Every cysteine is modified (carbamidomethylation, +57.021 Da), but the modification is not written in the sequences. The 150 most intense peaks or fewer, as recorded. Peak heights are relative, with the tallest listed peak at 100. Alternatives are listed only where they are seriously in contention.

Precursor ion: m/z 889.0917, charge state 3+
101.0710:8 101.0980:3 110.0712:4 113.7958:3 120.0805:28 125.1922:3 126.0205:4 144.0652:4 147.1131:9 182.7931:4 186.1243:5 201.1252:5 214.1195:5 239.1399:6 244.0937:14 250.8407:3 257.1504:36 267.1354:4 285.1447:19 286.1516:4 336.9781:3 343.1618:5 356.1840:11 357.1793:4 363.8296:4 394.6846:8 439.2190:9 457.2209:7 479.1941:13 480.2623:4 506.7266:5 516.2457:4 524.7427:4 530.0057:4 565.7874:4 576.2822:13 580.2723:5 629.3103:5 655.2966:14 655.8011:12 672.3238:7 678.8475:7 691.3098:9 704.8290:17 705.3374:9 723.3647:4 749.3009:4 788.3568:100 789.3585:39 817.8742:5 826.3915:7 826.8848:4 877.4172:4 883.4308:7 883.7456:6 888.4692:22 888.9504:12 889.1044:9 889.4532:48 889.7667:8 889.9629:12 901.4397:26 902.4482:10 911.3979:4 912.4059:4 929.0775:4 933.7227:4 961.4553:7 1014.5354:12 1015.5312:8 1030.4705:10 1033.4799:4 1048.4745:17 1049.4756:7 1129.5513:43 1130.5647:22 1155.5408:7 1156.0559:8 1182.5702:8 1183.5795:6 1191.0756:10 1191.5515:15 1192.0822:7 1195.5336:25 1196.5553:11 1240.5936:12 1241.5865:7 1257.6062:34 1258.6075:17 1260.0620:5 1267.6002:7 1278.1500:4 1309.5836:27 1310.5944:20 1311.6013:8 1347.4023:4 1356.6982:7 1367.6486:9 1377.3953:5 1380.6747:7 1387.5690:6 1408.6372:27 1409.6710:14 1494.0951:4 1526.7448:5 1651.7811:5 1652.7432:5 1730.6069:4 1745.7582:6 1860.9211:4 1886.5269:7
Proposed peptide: (ac)-ELATCRSTSFNVQDLLPDHEYK (almost certain)
Modifications: acetylation on the N-terminus; Theoretical neutral mass: 2664.2490 Da; Matched intensity: 64%; From protein: Myosin light chain kinase, smooth muscle (MYLK, Q15746); Taxon: Homo sapiens; Measured neutral mass: 2664.253 Da; Order not fixed by the main ion series: E1-L2, C5-T8, E20-Y21
Labelled peaks: imm Q 101.0710, imm H 110.0712, imm F 120.0805, a1 144.0652, y1 147.1131, int. NV-CO 186.1243, int. NV 214.1195, int. QD 244.0937, a2 257.1504, b2-H2O 267.1354, b2 285.1447, int. VQD 343.1618, b3 356.1840, int. QDL 357.1793, y6++ 394.6846, y3 439.2190, b4 457.2209, b9++ 524.7427, y4 576.2822, y10++ 629.3103, b11++ 655.2966, b11++ iso1 655.8011, y11++ 678.8475, y5 691.3098, b12++ 704.8290, y6 788.3568, y6 iso1 789.3585, b14-NH3++ 817.8742, parent-NH3+++ 883.4308, y7 901.4397, y7 iso1 902.4482, b8 961.4553, y8 1014.5354, y8 iso1 1015.5312, b9-H2O 1030.4705, b9 1048.4745, b9 iso1 1049.4756, y9 1129.5513, y19++ 1155.5408, y20-NH3++ 1182.5702, y20++ 1191.0756, b10 1195.5336, y10-NH3 1240.5936, y10-NH3 iso1 1241.5865, y10 1257.6062, y10 iso1 1258.6075, b21++ 1260.0620, b11 1309.5836, b11 iso1 1310.5944, b11 iso2 1311.6013, y11 1356.6982, b12 1408.6372

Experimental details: This one is from Homo sapiens. enzyme=trypsin. Acquired with HCD fragmentation.